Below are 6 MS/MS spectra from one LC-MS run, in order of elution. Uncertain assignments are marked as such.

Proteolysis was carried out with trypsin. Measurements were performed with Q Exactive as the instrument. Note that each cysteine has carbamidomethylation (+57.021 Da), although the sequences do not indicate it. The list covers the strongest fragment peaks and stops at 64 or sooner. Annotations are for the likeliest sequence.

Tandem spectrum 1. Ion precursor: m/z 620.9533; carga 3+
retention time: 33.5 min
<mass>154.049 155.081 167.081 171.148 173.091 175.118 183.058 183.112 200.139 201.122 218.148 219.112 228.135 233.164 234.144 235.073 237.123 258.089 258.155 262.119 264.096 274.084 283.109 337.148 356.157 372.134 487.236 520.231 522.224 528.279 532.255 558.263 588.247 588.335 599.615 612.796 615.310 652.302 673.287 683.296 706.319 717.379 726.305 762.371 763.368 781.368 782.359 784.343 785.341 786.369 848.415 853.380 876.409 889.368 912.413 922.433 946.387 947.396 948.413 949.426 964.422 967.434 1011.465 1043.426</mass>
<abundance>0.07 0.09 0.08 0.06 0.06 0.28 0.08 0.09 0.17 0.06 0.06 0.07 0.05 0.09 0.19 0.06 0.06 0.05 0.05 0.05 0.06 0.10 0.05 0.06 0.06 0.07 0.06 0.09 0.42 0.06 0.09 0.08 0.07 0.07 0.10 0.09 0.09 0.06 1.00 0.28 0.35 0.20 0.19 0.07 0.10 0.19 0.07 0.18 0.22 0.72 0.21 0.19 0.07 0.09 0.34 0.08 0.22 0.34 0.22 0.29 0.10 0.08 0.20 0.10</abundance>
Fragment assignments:
ion	m/z
y(2) +SK	234.14
y(6)	781.37
y(7) +M	912.41
y(10)++ +DLY	652.30
b(2) +TR	258.16
b(5) +EGN	558.26
b(6) +D	673.29
b(6)++	337.15
b(7) +L	786.37
b(8) +Y	949.43
y(3)-H2O++	173.09
y(6)-CH4SO	717.38
y(6)-H2O	763.37
y(7)-CH4SO	848.42
precursor-CH4SO+++	599.62
Call: TREGNDLYME(+14.02)M(+15.99)KESK - very low / TREGNDLYMEM(+15.99)KE(+14.02)SK - very low / TREGNDLYMEM(+15.99)K(+14.02)ESK - very low
Same sequence; the site is what is uncertain.

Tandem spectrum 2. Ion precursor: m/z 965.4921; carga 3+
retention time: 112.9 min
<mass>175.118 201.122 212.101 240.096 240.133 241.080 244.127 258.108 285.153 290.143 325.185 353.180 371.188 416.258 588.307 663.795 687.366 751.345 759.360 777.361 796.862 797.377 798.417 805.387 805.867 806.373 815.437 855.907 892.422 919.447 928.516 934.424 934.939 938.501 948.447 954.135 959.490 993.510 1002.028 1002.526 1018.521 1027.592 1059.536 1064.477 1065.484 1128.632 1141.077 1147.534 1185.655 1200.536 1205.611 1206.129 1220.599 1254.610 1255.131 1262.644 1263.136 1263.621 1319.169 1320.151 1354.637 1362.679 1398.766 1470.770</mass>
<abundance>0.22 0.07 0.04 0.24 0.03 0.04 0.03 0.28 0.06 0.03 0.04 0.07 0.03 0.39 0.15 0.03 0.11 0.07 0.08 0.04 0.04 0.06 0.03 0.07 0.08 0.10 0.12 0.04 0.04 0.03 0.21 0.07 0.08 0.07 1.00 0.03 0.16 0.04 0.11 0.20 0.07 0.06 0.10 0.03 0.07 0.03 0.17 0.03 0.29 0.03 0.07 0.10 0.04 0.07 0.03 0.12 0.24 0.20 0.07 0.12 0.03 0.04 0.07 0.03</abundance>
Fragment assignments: -
Call: unidentified

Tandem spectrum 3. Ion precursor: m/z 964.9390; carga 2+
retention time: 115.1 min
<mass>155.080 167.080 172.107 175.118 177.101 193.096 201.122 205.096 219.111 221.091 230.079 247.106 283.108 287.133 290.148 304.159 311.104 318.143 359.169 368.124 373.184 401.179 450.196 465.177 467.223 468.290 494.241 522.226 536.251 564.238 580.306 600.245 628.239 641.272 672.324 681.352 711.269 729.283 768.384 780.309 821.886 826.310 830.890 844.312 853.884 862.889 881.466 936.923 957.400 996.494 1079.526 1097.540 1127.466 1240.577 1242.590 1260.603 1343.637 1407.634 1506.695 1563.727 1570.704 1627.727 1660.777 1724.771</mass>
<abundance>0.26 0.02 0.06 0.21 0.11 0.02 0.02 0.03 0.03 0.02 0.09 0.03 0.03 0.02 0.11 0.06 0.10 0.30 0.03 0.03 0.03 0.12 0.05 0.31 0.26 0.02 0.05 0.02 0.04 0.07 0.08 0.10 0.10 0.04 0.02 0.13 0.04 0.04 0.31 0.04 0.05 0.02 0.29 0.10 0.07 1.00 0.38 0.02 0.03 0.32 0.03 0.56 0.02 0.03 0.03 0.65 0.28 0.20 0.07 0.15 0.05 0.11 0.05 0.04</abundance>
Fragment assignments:
ion	m/z
y(1) +R	175.12
y(2) +E	304.16
y(3) +Y	467.22
y(4) +I	580.31
y(5) +T	681.35
y(11)	1407.63
y(12) +Y	1570.70
y(13) +G	1627.73
y(14) +P	1724.77
y(14)++	862.89
b(2) +GF	205.10
b(4) +PG	359.17
b(5) +Y	522.23
y(2)-NH3	287.13
y(3)-NH3	450.20
y(14)-H2O++	853.88
a(2)	177.10
internal PGY	318.14
Call: GFPGYM(+31.99)YTDLATIYER - fairly high

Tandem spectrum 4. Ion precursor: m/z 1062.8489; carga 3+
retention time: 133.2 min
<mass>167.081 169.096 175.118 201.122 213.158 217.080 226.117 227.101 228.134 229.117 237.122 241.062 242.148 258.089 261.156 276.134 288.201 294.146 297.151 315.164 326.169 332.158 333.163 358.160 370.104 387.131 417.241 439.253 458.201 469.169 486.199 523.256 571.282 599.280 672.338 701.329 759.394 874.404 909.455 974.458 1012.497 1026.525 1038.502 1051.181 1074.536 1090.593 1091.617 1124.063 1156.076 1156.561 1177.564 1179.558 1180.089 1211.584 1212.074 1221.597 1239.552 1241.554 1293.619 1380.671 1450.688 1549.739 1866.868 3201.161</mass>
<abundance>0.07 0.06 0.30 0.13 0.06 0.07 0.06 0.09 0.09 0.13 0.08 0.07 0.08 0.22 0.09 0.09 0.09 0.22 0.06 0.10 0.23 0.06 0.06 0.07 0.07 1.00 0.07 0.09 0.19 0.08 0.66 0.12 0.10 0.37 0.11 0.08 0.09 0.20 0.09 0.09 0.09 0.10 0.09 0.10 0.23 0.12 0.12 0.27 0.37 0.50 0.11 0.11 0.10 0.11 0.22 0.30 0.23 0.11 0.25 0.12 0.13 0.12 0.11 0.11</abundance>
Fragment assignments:
ion	m/z
y(2) +M(+15.99)K	294.15
y(10)	1239.55
y(17)	1866.87
y(23)++	1293.62
b(2) +CP	258.09
b(3) +E	387.13
b(4) +V	486.20
b(5) +L	599.28
b(7) +FQ	874.40
y(2)-H2O	276.13
y(8)-CH4SO	909.46
y(9)-CH4SO	1038.50
y(22)-NH3++	1211.58
a(4)	458.20
internal AGI	242.15
internal NSI-H2O	297.15
internal NSI	315.16
internal PEV	326.17
internal PSF	332.16
internal PEVL	439.25
Call: CPEVLFQPSFIGLESAGIHETTYNSIM(+15.99)K isolated at M+2 - fairly high

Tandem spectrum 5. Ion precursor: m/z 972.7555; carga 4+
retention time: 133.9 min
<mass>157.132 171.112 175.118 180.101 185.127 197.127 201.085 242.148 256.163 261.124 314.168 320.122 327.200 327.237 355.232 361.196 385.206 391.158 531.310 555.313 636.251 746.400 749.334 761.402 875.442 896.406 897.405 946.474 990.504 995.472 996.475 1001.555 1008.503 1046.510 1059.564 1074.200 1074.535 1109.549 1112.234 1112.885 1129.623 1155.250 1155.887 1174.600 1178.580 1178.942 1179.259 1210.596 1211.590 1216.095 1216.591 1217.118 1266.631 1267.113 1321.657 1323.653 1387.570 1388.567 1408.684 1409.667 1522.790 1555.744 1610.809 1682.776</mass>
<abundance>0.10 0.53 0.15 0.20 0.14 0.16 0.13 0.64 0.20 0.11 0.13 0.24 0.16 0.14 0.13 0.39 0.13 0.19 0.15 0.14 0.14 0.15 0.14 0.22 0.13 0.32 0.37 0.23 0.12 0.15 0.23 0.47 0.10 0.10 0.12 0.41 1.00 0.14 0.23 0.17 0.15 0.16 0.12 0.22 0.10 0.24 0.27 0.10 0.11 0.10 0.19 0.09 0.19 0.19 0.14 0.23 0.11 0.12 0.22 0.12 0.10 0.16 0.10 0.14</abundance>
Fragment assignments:
ion	m/z
y(1) +R	175.12
y(9)	1001.56
y(10) +Q	1129.62
y(14)++	761.40
y(23)++	1216.10
y(24)++ +T	1266.63
y(30)++	1610.81
y(30)+++	1074.20
y(33)+++ +AEL	1178.58
b(2) +VA	171.11
b(3) +A	242.15
b(4) +L	355.23
b(6) +AE	555.31
a(4)	327.24
internal AAL	256.16
internal LAE	314.17
internal AALA	327.20
internal ALAE	385.21
y(30)+++ 13C	1074.54
y(23)++ 13C	1216.59
Call: VAALAELPTTYILTHDSIGVGEDGPTHQPVE(+14.02)TVSSLR - low

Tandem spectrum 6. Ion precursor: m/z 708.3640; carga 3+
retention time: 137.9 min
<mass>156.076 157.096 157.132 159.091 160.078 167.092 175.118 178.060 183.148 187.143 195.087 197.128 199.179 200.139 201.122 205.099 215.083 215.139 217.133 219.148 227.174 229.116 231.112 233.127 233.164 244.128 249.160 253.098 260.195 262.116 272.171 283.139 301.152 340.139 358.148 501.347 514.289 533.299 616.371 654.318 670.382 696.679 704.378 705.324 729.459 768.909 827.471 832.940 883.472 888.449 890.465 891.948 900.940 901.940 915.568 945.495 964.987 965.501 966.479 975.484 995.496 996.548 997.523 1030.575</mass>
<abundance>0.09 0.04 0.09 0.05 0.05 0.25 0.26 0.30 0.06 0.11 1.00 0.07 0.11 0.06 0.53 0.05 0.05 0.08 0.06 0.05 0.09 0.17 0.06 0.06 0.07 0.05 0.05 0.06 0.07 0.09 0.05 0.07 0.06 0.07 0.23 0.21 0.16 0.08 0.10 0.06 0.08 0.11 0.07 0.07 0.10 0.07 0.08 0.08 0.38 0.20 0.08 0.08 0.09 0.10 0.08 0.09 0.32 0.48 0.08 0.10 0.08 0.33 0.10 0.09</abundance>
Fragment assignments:
ion	m/z
y(4)	501.35
y(5) +D	616.37
y(6) +L	729.46
y(8) +SV	915.57
y(9) +D	1030.58
y(15)++	832.94
y(16)++ +T	883.47
y(17)++ +Y	964.99
b(2) +GH	195.09
b(3) +Y	358.15
b(3)-H2O	340.14
b(17)-H2O++	901.94
a(2)	167.09
Call: GHYTEGAELIDSVLDVVRK + a sodium ion in place of a proton (+21.982 Da) (site open) - low